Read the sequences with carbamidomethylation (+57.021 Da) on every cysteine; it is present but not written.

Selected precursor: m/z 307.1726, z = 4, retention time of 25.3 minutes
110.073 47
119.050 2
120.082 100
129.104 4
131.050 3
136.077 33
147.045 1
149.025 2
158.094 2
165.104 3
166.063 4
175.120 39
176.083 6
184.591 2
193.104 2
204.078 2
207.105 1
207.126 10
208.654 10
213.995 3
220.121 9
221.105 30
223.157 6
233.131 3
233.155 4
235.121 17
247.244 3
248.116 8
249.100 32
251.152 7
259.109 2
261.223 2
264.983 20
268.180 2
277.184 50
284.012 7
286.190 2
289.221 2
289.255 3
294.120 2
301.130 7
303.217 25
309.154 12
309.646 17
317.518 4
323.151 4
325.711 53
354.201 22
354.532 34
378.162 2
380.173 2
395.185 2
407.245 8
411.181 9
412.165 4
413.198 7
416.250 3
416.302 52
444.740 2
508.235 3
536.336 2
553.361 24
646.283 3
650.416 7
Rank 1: FQHYPHIKR
How sure: 99%
Modified residues: none
Elemental formula: C58H84N18O12
Share of listed intensity explained: 65%
Protein match: DDB1- and CUL4-associated factor 13 (DCAF13, Q9NV06)
Protein positions: 381-389
Stretches of unproven order: F1-Q2
Interpreted peaks: {"immonium F": 120.08, "y5++": 325.71, "y3": 416.30, "y4++": 277.18, "immonium H": 110.07, "y1": 175.12, "immonium Y": 136.08, "y2": 303.22, "y4": 553.36, "int PH": 235.12, "int PH-CO": 207.13, "y3++": 208.65, "y6++": 407.25, "b3": 413.20, "int HI": 251.15, "y5": 650.42, "int HY": 301.13, "int HI-CO": 223.16, "y7+++": 317.52, "b3-H2O": 395.19, "b2-NH3": 259.11, "y2-NH3": 286.19, "y4-NH3": 536.34, "y1-NH3": 158.09, "b3++": 207.11}

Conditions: Source species: Homo sapiens. Digestion protease: trypsin. The fragments were produced by HCD.